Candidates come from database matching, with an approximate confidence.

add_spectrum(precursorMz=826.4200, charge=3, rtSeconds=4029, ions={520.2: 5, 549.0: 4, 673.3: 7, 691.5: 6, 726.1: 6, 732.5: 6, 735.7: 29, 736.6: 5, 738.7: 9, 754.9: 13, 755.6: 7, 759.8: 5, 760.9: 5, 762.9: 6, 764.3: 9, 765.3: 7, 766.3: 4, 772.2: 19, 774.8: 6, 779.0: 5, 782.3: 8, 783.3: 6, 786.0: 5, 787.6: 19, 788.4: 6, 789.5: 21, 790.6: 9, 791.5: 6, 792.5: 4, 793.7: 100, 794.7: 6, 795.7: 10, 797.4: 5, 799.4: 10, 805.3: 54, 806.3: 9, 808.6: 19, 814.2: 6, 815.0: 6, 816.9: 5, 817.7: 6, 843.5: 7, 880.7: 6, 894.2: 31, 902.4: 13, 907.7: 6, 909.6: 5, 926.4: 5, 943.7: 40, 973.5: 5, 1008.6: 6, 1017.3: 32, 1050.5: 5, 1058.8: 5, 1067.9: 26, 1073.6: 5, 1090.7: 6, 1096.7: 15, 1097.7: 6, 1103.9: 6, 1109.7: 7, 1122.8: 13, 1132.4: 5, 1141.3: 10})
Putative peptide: VPMTYVTSEPYIGHLGLGGVGDSK - 60%; VPM(+15.99)TFVTSEPYIGHLGLGGVGDSK - 30%
The fragments do not clearly separate these candidates.
Precursor neutral mass: 2476.238 Da
Marked peaks, assuming the first:
549.0,y12++
732.5,y8
735.7,y15++
789.5,y9
790.6,y9 M+1
793.7,y23+++
843.5,y17++
894.2,y18++
902.4,y10
943.7,y19++
1008.6,b9
1096.7,y12
1097.7,y12 M+1
1122.8,b22++
1141.3,y22++

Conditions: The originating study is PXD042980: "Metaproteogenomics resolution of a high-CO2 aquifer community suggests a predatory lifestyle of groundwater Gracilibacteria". Experimental condition: organism: groundwater microbial community; material: filtered groundwater biomass; setting: high-CO2 cold-water geyser groundwater; extract: SDS protein extract, in-gel tryptic digest. Protein cleavage by trypsin. Instrument: LTQ Orbitrap Elite; fragmentation: CID. Fragment masses are of low resolution, good to about 0.5 m/z.